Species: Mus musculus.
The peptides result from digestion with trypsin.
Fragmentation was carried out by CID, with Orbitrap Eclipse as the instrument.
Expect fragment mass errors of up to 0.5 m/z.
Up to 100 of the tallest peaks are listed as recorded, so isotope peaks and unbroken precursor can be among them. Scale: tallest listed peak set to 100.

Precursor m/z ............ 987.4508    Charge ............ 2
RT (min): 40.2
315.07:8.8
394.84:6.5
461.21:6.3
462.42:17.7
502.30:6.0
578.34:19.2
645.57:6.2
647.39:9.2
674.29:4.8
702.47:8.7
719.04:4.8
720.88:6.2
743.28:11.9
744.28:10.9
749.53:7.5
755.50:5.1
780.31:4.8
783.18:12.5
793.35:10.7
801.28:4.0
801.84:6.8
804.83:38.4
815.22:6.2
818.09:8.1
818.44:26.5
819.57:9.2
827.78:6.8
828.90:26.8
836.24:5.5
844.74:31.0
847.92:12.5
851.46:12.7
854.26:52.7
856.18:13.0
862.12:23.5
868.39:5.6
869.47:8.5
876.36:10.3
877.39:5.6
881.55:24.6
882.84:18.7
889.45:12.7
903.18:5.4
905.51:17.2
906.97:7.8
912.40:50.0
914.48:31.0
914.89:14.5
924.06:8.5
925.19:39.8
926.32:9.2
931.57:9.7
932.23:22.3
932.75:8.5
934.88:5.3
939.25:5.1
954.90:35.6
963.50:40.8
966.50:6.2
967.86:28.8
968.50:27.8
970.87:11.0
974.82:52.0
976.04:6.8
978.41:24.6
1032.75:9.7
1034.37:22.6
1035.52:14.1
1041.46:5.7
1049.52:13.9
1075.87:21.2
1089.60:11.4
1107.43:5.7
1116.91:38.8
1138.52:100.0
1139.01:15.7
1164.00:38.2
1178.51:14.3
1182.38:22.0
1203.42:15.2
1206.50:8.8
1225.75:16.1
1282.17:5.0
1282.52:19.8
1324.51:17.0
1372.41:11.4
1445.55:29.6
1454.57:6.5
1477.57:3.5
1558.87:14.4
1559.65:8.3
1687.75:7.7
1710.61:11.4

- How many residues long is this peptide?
  18 residues.

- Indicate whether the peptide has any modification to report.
  No reportable modification.

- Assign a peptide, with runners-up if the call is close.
  ASEQIYGSPSSSPYECLR (high, 99%)

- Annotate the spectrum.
  y6 at 780.31 | y9 at 1041.46 | y10 at 1138.52 | y11 at 1225.75 | y12 at 1282.52 | y13 at 1445.55 | y14 at 1558.87 | b7 at 749.53 | b8 at 836.24 | b11 at 1107.43 | b14 at 1454.57 | y4-H2O at 502.30 | b6-H2O at 674.29 | b8-H2O at 818.44 | b11-H2O at 1089.60 | parent-H2O++ at 978.41 | b8-H2O isotope at 819.57

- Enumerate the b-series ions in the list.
  b7, b8, b11 and b14.

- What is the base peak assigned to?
  Ion: y10. m/z: 1138.52. Corresponds to the last 10 residues (PSSSPYECLR), charge 1+.

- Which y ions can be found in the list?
  y6, y9, y10, y11, y12, y13 and y14.

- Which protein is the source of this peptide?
  Dynactin subunit 1 (Dctn1, O08788), residues 873 to 890.